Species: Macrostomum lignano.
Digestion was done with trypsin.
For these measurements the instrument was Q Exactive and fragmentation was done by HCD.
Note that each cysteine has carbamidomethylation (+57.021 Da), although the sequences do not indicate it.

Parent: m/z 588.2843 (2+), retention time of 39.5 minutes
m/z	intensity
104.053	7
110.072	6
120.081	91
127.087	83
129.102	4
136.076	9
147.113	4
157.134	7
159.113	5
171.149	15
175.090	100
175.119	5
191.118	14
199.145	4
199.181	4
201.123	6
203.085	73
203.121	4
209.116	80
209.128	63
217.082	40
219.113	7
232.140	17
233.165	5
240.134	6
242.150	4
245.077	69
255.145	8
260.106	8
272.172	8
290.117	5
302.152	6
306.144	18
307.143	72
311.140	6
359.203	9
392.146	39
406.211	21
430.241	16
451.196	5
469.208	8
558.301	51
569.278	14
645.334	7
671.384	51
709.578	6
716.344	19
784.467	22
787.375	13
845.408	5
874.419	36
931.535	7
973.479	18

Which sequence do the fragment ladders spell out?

The precursor's neutral mass is 1174.554 Da, given m/z 588.2843 and charge 2+.

We read the y series from the C-terminus, starting from water plus a proton (19.018):
y1 147.113: +128.095 = K
y2 307.143: +160.030 = C(+57.02)
y3 406.211: +99.068 = V
y4 569.278: +163.067 = Y
y5 716.344: +147.066 = F
y6 787.375: +71.031 = A
y7 874.419: +87.044 = S
y8 973.479: +99.060 = V
End of the y ladder to MH+: 202.08 = a gap (could be A + M, or T + T, in either order)

Here is the b series, read from the N-terminus and starting from a proton (1.007):
b2 203.085: +202.078 = a gap (could be A + M, or D + S, or T + T, in either order)
b3 302.152: +99.067 = V

That gives [gap 202.078]VSAFYVCK; these steps do not settle the rest.

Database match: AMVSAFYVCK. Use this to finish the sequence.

202.078 = AM (calculated 202.078)
Total: 1174.551 Da calculated, 1174.554 Da from the precursor.

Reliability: 0.99
What each peak is:
mz,ion
147.113,y1
307.143,y2
406.211,y3
569.278,y4
716.344,y5
787.375,y6
874.419,y7
973.479,y8
203.085,b2
302.152,b3
129.102,y1-H2O
290.117,y2-NH3
175.090,a2
191.118,internal AF-CO
219.113,internal AF
260.106,internal VC
306.144,internal SAF
311.140,internal FY
469.208,internal SAFY
104.053,Imm-M
120.081,Imm-F
136.076,Imm-Y